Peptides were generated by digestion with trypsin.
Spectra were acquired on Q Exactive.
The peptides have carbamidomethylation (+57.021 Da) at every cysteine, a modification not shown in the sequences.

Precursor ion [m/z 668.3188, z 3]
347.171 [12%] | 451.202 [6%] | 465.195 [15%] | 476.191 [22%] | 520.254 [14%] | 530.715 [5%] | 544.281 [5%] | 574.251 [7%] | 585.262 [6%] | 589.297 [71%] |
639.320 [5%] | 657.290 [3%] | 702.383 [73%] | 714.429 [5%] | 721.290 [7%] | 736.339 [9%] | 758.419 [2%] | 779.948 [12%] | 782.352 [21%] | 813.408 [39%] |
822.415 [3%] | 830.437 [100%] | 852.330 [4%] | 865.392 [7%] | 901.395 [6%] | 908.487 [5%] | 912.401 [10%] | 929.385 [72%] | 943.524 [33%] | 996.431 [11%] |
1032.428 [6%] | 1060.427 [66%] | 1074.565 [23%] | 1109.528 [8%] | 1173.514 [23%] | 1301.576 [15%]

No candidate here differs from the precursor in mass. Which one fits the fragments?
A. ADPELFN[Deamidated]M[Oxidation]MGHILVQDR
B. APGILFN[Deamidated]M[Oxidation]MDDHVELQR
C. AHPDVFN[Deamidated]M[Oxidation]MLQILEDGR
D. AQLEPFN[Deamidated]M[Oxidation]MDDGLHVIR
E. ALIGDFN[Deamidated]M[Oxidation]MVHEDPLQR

C, i.e. AHPDVFN[Deamidated]M[Oxidation]MLQILEDGR. The counts of b and y ions that match are 0 for A, 0 for B, 14 for C, 0 for D and 0 for E.

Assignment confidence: 95%
Explained peaks: 347.17 = y3, 465.20 = b8^2+, 520.25 = b5, 530.72 = b9^2+, 574.25 = int(PDVFN[Deamidated]), 589.30 = y5, 702.38 = y6, 721.29 = int(PDVFN[Deamidated]M[Oxidation]), 782.35 = b7, 813.41 = y7-NH3, 830.44 = y7, 865.39 = b8-CH4SO, 901.40 = a8, 929.39 = b8, 943.52 = y8, 996.43 = b9-CH4SO, 1032.43 = a9, 1060.43 = b9, 1074.57 = y9, 1173.51 = b10, 1301.58 = b11